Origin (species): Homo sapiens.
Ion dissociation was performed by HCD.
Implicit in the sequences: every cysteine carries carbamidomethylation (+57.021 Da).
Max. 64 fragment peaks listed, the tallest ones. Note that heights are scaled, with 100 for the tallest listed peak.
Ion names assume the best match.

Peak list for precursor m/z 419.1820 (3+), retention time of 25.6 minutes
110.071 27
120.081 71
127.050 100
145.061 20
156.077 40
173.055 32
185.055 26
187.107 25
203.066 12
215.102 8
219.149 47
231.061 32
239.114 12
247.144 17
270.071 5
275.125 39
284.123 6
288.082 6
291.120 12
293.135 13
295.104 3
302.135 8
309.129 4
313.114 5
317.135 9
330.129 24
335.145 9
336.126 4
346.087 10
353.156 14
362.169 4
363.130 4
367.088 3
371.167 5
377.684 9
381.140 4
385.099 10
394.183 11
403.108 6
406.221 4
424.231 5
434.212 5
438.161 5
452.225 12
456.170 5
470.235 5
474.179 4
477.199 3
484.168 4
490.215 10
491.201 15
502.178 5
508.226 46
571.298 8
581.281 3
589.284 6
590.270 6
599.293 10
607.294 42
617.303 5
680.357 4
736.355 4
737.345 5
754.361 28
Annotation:
imm(H): 110.071
imm(F): 120.081
a2: 145.061
y1: 156.077
b2: 173.055
int DV-CO: 187.107
int DD-CO: 203.066
int DV: 215.102
int VF-CO: 219.149
int DD: 231.061
int TH: 239.114
int VF: 247.144
b3-H2O: 270.071
y2-H2O: 275.125
b3: 288.082
y2: 293.135
int DDV: 330.129
int NTH-H2O: 335.145
int DDD: 346.087
int NTH: 353.156
int DVF: 362.169
y6++: 377.684
b4-H2O: 385.099
y3: 394.183
b4: 403.108
int VNTH: 452.225
a5: 474.179
int DDVF: 477.199
b5-H2O: 484.168
y4-H2O: 490.215
y4-NH3: 491.201
b5: 502.178
y4: 508.226
y5-H2O: 589.284
y5-NH3: 590.270
y5: 607.294
y6-H2O: 736.355
y6: 754.361
Top candidate: GDDDVFVNTHH, confident
Modified residues: none
Precursor mass error: -1.9 ppm
Explained intensity: 73%
Bonds covered: 9 of 10
Species: Homo sapiens
Observed mass: 1254.524 Da
Order not fixed by the main ion series: G1-D2